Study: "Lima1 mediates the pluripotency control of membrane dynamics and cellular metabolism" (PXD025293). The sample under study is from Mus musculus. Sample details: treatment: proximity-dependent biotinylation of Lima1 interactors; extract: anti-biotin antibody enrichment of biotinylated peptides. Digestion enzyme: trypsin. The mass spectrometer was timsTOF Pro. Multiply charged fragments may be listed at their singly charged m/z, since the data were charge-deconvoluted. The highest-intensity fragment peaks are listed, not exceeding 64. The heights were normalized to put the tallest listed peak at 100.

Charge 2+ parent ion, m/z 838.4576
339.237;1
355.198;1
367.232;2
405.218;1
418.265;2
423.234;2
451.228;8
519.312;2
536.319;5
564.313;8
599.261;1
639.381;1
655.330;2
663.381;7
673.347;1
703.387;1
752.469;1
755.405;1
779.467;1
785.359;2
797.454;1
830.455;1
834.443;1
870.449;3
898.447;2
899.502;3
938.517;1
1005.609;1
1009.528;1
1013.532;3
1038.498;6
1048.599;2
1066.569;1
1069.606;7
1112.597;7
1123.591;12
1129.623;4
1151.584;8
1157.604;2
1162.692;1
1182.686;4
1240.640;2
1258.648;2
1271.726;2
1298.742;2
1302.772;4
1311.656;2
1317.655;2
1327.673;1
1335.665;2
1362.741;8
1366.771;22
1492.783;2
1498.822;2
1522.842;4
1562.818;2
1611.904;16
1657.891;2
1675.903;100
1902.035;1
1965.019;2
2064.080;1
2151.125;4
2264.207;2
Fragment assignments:
418.27  y4
519.31  y5 +T
779.47  y7 +LF
1013.53  y9 +SM[Oxidation]
1112.60  y10 +V
1362.74  y12 +HI
1562.82  y14 +AE
451.23  b4
564.31  b5 +I
663.38  b6 +V
1157.60  b10
1258.65  b11 +T
673.35  b12(2+) +S
1048.60  y10-CH4SO
1298.74  y12-CH4SO
1498.82  y14-CH4SO
1240.64  b11-H2O
1327.67  b12-H2O
423.23  a4
536.32  a5
1675.90  precursor
Possible sequences:
- LAEHIVSM[Oxidation]LFTSIAK (confident, 99%)
Elemental formula: C76H126N18O22S
Calculated monoisotopic mass: 1674.9015 Da
Bond coverage: 9 of 14
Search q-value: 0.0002
Protein: Ubiquitin carboxyl-terminal hydrolase 34 (Usp34, Q6ZQ93)
Position in protein: 2617-2631
Organism: Mus musculus
Order not shown by the fragments: A2-E3, S7-M8, L9-F10, I13-K15